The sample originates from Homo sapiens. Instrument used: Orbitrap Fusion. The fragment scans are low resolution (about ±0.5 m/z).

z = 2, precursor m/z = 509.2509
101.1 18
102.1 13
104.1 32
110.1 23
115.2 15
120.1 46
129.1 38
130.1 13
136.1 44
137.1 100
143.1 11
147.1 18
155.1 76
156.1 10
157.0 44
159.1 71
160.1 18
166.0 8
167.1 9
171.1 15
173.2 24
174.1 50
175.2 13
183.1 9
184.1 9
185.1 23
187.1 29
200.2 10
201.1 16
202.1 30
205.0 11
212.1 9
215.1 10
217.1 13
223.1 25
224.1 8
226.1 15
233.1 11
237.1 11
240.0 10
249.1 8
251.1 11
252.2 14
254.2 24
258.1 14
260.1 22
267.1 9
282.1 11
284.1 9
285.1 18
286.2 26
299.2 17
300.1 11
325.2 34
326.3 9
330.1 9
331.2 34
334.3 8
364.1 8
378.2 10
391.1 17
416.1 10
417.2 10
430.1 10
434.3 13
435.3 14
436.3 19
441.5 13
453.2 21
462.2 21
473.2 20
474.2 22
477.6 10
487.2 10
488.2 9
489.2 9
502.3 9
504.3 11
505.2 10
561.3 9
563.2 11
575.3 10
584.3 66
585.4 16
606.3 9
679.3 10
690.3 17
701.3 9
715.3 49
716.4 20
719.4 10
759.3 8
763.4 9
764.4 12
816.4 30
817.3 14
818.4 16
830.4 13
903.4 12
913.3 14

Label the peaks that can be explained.
155.1 [y1 +K(+8)], 254.2 [y2 +V], 325.2 [y3 +A], 453.2 [y4 +Q], 584.3 [y5 +M], 715.3 [y6 +M], 816.4 [y7 +T], 903.4 [y8 +S], 202.1 [b2 +NS], 434.3 [b4 +TM], 764.4 [b7 +MQA], 137.1 [y1-H2O], 237.1 [y2-NH3], 436.3 [y4-NH3], 184.1 [b2-H2O], 285.1 [b3-H2O], 416.1 [b4-H2O], 174.1 [a2], 104.1 [immonium M], 585.4 [y5 13C], 716.4 [y6 13C], 817.3 [y7 13C]

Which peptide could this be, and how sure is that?
NSTMMQAVK(+8)
Confidence: very high

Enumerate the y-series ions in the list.
y1, y2, y3, y4, y5, y6, y7 and y8.

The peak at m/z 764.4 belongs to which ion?
The ion at m/z 764.4 is b7, corresponding to the first 7 residues (NSTMMQA), charge 1+.